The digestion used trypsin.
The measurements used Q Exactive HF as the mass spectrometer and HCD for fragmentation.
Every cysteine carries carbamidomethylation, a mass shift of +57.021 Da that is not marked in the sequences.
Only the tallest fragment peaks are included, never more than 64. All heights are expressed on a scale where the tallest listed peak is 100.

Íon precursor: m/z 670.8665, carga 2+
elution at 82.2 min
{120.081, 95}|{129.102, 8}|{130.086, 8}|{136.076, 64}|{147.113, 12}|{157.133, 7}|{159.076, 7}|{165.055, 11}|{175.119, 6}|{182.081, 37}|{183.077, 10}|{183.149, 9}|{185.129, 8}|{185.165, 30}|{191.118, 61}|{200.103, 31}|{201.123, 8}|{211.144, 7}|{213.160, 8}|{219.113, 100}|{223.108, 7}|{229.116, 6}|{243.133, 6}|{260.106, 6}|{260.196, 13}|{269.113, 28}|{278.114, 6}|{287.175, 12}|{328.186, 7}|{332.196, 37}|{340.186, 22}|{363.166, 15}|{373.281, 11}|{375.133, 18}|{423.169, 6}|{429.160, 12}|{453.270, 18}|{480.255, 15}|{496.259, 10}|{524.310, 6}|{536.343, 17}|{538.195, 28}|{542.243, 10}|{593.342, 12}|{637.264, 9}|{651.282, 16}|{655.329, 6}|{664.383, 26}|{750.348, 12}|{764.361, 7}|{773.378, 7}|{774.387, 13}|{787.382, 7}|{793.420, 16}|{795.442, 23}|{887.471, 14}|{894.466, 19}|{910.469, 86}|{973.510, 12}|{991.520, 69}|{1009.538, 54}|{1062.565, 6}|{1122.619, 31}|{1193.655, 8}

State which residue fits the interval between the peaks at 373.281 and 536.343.
That is a gap of 163.062, so it matches tyrosine (Y) (residue mass 163.063).

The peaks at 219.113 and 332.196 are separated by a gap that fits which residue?
The difference is 113.083, which corresponds to leucine or isoleucine (L/I), residue mass 113.084.

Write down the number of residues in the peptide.
It has 11 residues.

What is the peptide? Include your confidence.
* FALVDMQYILK	99%

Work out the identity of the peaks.
y1 at 147.113, y2 at 260.196, y3 at 373.281, y4 at 536.343, y6 at 795.442, y7 at 910.469, y8 at 1009.538, y9 at 1122.619, y10 at 1193.655, b2 at 219.113, b3 at 332.196, y1-H2O at 129.102, y1-NH3 at 130.086, y8-H2O at 991.520, b7-H2O at 787.382, a2 at 191.118, int AL-CO at 157.133, int AL at 185.129, int LV-CO at 185.165, int LV at 213.160, int MQ at 260.106, int LVD at 328.186, int DMQ at 375.133, int MQY at 423.169, int DMQY at 538.195, imm. F at 120.081, imm. Y at 136.076
Likely co-fragmented peptide: ETTDLLNYAPTEALSAFR, 3+, precursor 671.34. Ions: y1 at 175.119, y4 at 480.255, y5 at 593.342, y7 at 793.420, y8 at 894.466